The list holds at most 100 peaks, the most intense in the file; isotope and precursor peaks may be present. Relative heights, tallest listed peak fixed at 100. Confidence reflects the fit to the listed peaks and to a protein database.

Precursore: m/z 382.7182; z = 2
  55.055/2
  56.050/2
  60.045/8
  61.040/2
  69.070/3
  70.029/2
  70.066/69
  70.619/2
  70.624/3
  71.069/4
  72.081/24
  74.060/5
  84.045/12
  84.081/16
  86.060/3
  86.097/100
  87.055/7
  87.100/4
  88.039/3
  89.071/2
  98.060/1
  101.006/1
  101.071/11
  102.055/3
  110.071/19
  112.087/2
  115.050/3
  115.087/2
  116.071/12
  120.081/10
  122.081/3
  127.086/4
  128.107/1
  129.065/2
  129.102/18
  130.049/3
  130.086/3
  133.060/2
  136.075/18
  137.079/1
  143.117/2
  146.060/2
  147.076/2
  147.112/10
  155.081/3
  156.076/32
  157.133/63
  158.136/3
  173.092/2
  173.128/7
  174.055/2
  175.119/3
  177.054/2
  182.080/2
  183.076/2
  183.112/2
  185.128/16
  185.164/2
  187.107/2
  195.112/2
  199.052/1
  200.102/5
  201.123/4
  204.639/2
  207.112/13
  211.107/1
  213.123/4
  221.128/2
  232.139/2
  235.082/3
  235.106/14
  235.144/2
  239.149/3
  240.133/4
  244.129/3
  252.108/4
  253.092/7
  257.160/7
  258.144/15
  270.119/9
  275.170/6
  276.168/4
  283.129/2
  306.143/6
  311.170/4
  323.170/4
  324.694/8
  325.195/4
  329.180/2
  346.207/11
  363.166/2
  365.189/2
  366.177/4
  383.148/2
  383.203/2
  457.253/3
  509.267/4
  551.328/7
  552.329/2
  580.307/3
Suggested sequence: ALAYAQK
Match probability: 60%
Also possible: none in contention
What each peak is: 147.112 y1, 275.170 y2, 346.207 y3, 509.267 y4, 580.307 y5, 185.128 b2, 129.102 y1-H2O, 130.086 y1-NH3, 257.160 y2-H2O, 258.144 y2-NH3, 329.180 y3-NH3, 157.133 a2, 306.143 int. AYA, 363.166 int. YAQ, 84.045 immonium Q-NH3, 84.081 immonium K-NH3, 86.097 immonium L/I, 101.071 immonium Q, 136.075 immonium Y, 87.100 immonium L/I iso1, 137.079 immonium Y iso1, 158.136 a2 iso1

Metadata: Sample source (organism): Aspergillus niger. Sample details: extract: tryptic peptides. Digested with trypsin. Data acquired on Q Exactive.